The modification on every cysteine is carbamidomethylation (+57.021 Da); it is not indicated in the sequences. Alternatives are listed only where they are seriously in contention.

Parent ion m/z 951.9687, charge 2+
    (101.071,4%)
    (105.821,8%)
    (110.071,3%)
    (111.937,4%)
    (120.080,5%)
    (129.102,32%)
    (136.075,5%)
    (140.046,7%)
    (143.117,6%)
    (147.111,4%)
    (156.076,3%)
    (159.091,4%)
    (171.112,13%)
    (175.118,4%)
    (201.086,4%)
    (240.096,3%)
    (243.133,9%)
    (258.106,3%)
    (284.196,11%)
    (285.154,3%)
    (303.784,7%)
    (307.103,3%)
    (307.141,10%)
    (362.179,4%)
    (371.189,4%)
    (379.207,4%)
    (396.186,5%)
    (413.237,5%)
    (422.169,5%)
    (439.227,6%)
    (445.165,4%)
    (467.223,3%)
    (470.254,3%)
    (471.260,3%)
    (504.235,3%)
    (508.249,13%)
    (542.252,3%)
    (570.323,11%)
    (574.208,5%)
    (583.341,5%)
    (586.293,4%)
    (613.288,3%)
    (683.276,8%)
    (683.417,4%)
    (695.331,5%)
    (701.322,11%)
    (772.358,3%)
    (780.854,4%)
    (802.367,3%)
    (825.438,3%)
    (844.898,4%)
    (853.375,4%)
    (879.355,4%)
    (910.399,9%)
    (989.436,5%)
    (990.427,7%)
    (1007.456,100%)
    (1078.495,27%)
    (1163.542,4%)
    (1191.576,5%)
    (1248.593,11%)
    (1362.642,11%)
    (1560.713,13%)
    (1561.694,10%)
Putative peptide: AVIEQNGLAPGGLNFDCK (confidence 99%)
Monoisotopic mass: 1901.9305 Da
Precursor mass error: -4.0 ppm
Intensity explained: 65%
Protein match: Xylose isomerase (LOC116290900, A0A6P8HMK7)
Residues whose order the peaks leave open: A1-V2, G12-L13, N14-F15
Fragment ions: 147.11 is y1, 307.14 is y2, 422.17 is y3, 683.28 is y5, 853.38 is y7, 910.40 is y8, 1007.46 is y9, 504.24 is y9^2+, 1078.50 is y10, 1191.58 is y11, 1248.59 is y12, 1362.64 is y13, 171.11 is b2, 284.20 is b3, 413.24 is b4, 825.44 is b8, 129.10 is y1-18, 989.44 is y9-18, 990.43 is y9-17, 695.33 is b7-17, 143.12 is a2, 240.10 is internal-EQ-18, 243.13 is internal-IE, 258.11 is internal-EQ, 285.15 is internal-NGL, 371.19 is internal-IEQ, 439.23 is internal-PGGLN, 470.25 is internal-VIEQ, 586.29 is internal-PGGLNF, 101.07 is imm Q, 120.08 is imm F

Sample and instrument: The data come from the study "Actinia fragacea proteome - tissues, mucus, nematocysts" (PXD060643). Species sampled: Actinia fragacea. Proteome survey of the sea anemone Actinia fragacea, comparing the venomous nematocyst extract with four tissues (acrorhagi, tentacles, mesenteric filaments, column) and mucus secretion. Nematocysts were isolated from pooled tentacles of specimen batches, and tissues and mucus were dissected from three specimens, to catalogue toxins, antimicrobial peptides and other bioactive proteins. Recorded for this sample: extract: SDT buffer protein extract, trypsin digest. The proteins underwent trypsin digestion. Instrument used: Q Exactive HF. Fragmentation used: HCD.